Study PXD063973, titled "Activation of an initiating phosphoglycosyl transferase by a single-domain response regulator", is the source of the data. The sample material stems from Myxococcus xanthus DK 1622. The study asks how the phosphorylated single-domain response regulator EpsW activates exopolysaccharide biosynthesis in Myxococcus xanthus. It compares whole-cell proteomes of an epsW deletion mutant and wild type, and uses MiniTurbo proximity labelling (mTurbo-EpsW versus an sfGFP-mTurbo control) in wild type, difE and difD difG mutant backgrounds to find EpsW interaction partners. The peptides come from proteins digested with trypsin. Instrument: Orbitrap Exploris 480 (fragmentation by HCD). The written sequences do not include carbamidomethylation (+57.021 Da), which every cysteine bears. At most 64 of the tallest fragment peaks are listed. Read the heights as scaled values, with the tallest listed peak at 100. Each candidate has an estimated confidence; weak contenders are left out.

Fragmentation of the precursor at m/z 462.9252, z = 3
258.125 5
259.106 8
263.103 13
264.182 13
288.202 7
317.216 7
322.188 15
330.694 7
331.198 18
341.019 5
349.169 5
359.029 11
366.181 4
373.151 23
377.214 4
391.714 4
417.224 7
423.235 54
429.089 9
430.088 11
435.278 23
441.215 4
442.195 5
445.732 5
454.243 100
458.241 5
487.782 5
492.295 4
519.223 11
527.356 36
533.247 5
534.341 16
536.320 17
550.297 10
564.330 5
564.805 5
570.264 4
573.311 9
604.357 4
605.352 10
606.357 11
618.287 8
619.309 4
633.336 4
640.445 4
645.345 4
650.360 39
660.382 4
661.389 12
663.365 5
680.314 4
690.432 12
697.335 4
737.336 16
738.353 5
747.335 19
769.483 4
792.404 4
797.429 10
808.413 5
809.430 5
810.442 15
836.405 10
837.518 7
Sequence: KDSGMVEIPLLGK, 90%
Molecular formula: C61H107N15O19S | Intensity explained: 14% | Backbone bonds with an ion: 5 of 12 | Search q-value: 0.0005 | Protein: LexA repressor (lexA, Q1D406) | Residues: 82-94 | Neutral mass: 1385.754 Da | Residues the ladder does not order: K1-M5, P9-L10, L11-K13
Explained peaks:
y(5)++: 264.182
y(3)+: 317.216
b(5)+: 519.223
y(5)+: 527.356
b(6)+: 618.287
y(6)+: 640.445
b(7)+: 747.335
y(7)+: 769.483